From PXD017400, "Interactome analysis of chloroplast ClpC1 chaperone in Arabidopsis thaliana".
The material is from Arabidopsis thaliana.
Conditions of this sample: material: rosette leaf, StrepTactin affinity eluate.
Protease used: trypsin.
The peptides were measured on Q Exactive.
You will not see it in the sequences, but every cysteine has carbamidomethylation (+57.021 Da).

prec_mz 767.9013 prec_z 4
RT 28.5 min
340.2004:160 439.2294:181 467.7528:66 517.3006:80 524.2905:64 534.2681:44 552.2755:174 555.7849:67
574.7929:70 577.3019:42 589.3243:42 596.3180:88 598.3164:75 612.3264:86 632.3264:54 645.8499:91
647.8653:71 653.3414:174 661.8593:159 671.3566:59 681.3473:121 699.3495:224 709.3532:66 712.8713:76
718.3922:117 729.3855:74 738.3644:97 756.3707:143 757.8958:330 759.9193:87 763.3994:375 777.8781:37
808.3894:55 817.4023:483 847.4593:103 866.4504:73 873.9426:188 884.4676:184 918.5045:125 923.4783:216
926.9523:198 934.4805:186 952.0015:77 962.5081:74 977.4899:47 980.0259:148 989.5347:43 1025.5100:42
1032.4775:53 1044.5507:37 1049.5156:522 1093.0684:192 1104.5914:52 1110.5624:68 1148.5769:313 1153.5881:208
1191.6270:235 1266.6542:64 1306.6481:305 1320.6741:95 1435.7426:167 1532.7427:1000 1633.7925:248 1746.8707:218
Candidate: HTEALFGKPEIVITPEGTVDSSKDEQIK 99%
Calculated mass: 3067.5714 Da
Bond coverage: 17 of 27
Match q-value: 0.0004
Neutral mass: 3067.576 Da
Residues the ladder does not order: H1-L5, P15-E16, G17-T18, S22-K23, E25-K28
Annotation: 517.3006 y4 | 632.3264 y5 | 847.4593 y7 | 934.4805 y8 | 467.7528 y8++ | 1049.5156 y9 | 1148.5769 y10 | 574.7929 y10++ | 1306.6481 y12 | 1532.7427 y14 | 1633.7925 y15 | 817.4023 y15++ | 1746.8707 y16 | 873.9426 y16++ | 923.4783 y17++ | 980.0259 y18++ | 1044.5507 y19++ | 1093.0684 y20++ | 552.2755 b5 | 699.3495 b6 | 756.3707 b7 | 884.4676 b8 | 1110.5624 b10 | 555.7849 b10++ | 612.3264 b11++ | 661.8593 b12++ | 718.3922 b13++ | 1032.4775 y9-NH3 | 709.3532 y13-H2O++ | 808.3894 y15-H2O++ | 534.2681 b5-H2O | 681.3473 b6-H2O | 738.3644 b7-H2O | 866.4504 b8-H2O | 653.3414 b12-NH3++ | 759.9193 b14-H2O++ | 952.0015 b18-H2O++ | 671.3566 a6 | 763.3994 precursor-H2O++++